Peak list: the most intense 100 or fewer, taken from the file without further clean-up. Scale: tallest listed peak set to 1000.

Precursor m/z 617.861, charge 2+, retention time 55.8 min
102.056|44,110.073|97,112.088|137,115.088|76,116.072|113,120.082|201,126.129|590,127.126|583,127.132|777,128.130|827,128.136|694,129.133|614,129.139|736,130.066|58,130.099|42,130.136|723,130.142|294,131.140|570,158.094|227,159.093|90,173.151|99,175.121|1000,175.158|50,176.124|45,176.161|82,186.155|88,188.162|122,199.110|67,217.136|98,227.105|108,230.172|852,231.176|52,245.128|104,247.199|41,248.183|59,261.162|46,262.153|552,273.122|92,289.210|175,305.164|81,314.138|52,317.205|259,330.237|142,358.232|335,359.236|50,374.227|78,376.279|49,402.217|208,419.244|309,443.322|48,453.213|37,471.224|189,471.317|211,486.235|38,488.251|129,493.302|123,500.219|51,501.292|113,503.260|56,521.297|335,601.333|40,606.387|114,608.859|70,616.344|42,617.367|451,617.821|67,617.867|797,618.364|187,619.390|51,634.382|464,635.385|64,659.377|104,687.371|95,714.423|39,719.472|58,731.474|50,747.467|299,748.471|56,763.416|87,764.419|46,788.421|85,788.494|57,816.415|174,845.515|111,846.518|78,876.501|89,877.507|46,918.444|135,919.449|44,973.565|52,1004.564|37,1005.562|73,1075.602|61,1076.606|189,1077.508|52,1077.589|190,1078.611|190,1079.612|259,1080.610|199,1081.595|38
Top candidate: [TMT6plex]-SGFLLPESR
Confidence: near certain, 99%
Calculated mass: 1233.6920 Da
Explained intensity: 63%
Backbone bonds with an ion: 7 of 8
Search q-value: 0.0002
Precursor neutral mass: 1233.707 Da
Residues the ladder does not order: P6-E7
Fragment ions: y1 at 175.12 | y2 at 262.15 | y4 at 488.25 | y5 at 601.33 | y6 at 714.42 | b1 at 317.21 | b2 at 374.23 | b3 at 521.30 | b4 at 634.38 | b5 at 747.47 | b7 at 973.57 | y1-NH3 at 158.09 | y2-NH3 at 245.13 | y4-NH3 at 471.22 | a1 at 289.21 | a3 at 493.30 | a4 at 606.39 | a5 at 719.47 | p-H2O 2+ at 608.86 | int. PES at 314.14 | immonium E at 102.06 | immonium R-NH3 at 112.09 | immonium F at 120.08 | tag ion at 230.17 | reporter ion at 126.13 | reporter ion at 127.13 | reporter ion at 127.13 | reporter ion at 128.13 | reporter ion at 128.14 | reporter ion at 129.13 | reporter ion at 129.14 | reporter ion at 130.14 | reporter ion at 130.14 | reporter ion at 131.14 | y1 M+1 at 176.12 | tag ion M+1 at 231.18 | b4 M+1 at 635.39 | b5 M+1 at 748.47
Another precursor seems to contribute: [TMT6plex]-SPSWEPFR, charge 2, m/z 617.83; its peaks: y3 at 419.24 | b3 at 501.29 | b4 at 687.37 | b5 at 816.42

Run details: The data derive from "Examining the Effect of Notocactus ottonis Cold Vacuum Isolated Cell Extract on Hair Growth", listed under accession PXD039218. The sample: organism: Mus musculus; material: skin; treatment: vehicle (propylene glycol, ethanol, water); time: 1 week; fraction: 4. The enzyme used for digestion was trypsin. Note that the data were acquired on Q Exactive with HCD fragmentation.